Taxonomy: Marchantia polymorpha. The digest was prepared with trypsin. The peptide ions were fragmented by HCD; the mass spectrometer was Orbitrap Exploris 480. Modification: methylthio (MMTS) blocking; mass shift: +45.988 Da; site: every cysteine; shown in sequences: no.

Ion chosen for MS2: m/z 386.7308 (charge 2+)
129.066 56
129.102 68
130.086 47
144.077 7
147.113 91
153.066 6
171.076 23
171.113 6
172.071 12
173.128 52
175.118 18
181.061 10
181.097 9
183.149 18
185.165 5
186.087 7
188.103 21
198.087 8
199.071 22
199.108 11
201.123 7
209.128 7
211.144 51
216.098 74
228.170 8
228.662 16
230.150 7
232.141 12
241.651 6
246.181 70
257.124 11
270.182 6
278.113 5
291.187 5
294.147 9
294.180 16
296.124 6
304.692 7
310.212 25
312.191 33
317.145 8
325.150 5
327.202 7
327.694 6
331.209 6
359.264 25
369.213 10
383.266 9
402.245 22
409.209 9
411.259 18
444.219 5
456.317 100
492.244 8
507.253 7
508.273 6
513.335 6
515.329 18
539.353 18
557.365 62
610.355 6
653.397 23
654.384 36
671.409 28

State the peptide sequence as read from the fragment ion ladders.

Precursor: m/z 386.7308; charge: 2+; neutral mass: 771.447 Da.

In the y series, reading runs from the C-terminus and begins at water plus a proton (19.018):
y1 147.113: +128.095 = K
y2 246.181: +99.068 = V
y3 359.264: +113.083 = L/I
y4 456.317: +97.053 = P
y5 557.365: +101.048 = T
y6 671.409: +114.044 = N
Going from the last y ion to the whole peptide (MH+): 101.05 = T

b series, read from the N-terminus, beginning at a proton (1.007):
b2 216.098: +215.091 = perhaps N + T, or Q + S (order unknown)
b3 317.145: +101.047 = T

The peptide in the match is TNTPLVK, at 771.449 Da by calculation. Telling L from I takes more than these masses.

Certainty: 0.99
Fragment matches: 129.102 -> y1-H2O | 130.086 -> y1-NH3 | 147.113 -> y1 | 171.113 -> internal TP-CO | 181.097 -> internal TP-H2O | 183.149 -> internal PL-CO | 188.103 -> a2 | 198.087 -> b2-H2O | 199.071 -> b2-NH3 | 199.108 -> internal TP | 211.144 -> internal PL | 216.098 -> b2 | 228.170 -> y2-H2O | 228.662 -> y4(2+) | 246.181 -> y2 | 270.182 -> y5-H2O(2+) | 294.180 -> internal TPL-H2O | 310.212 -> internal PLV | 312.191 -> internal TPL | 317.145 -> b3 | 327.202 -> y6-H2O(2+) | 327.694 -> y6-NH3(2+) | 359.264 -> y3 | 411.259 -> internal TPLV | 456.317 -> y4 | 539.353 -> y5-H2O | 557.365 -> y5 | 653.397 -> y6-H2O | 654.384 -> y6-NH3 | 671.409 -> y6